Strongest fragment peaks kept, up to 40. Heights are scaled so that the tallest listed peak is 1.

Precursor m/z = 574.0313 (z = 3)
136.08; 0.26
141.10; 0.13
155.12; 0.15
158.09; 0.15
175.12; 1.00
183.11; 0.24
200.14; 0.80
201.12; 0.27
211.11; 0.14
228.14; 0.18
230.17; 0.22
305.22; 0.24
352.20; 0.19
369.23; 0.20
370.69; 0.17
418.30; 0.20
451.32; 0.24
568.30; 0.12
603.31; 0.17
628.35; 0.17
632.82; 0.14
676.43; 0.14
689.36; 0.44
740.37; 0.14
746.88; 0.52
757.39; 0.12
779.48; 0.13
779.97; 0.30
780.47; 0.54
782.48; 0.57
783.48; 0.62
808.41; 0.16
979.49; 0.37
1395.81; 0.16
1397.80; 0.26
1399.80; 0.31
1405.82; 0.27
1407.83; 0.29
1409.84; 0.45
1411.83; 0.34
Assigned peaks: y1 (175.12), tag ion (305.22), y3 (369.23), b1 (418.30), y3-17 (352.20), y6 (628.35), y1-17 (158.09), b7^2+ (676.43), y7 (757.39)
Leading candidate: (tmtpro)-LK(tmtpro)LEATSPPR, probability 99%
Modifications: a TMTpro tag on the N-terminus and a TMTpro tag on K2
Theoretical neutral mass: 1719.0540 Da
Bond coverage: 5 of 9
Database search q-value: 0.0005
Protein's organism: Mus musculus
Measured neutral mass: 1719.072 Da
Stretches of unproven order: K2-L3, A5-S7

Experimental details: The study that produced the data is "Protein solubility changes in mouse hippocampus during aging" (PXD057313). Sample organism: Mus musculus. Sample conditions: run type: fraction series; material: hippocampus; fraction: 15. Cleaved with trypsin. Instrument: Orbitrap Exploris 480, HCD.